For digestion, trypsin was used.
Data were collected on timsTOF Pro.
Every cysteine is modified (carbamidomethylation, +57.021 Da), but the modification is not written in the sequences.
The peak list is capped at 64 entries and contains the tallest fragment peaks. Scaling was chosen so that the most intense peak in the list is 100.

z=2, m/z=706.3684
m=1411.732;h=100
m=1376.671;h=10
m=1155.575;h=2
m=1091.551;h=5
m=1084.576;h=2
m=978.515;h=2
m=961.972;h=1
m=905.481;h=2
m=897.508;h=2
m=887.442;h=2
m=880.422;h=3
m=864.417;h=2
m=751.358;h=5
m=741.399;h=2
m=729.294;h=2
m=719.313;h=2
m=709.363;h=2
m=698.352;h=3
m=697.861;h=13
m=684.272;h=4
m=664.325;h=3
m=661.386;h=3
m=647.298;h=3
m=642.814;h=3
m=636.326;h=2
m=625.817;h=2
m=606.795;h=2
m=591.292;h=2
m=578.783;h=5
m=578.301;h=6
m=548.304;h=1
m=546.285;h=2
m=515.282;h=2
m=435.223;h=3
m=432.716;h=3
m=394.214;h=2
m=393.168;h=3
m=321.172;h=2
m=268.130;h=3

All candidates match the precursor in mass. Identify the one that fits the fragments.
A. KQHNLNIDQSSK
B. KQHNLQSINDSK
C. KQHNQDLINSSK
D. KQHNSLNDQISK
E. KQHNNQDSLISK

Select C (KQHNQDLINSSK).

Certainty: secure, 99%
Assigned peaks:
321.172  y(3)
435.223  y(4)
548.304  y(5)
661.386  y(6)
1155.575  y(10)
578.301  y(10) 2+
394.214  b(3)
636.326  b(5)
751.358  b(6)
864.417  b(7)
432.716  b(7) 2+
1091.551  b(9)
546.285  b(9) 2+
887.442  y(8)-NH3
697.861  prec-NH3 2+
1411.732  prec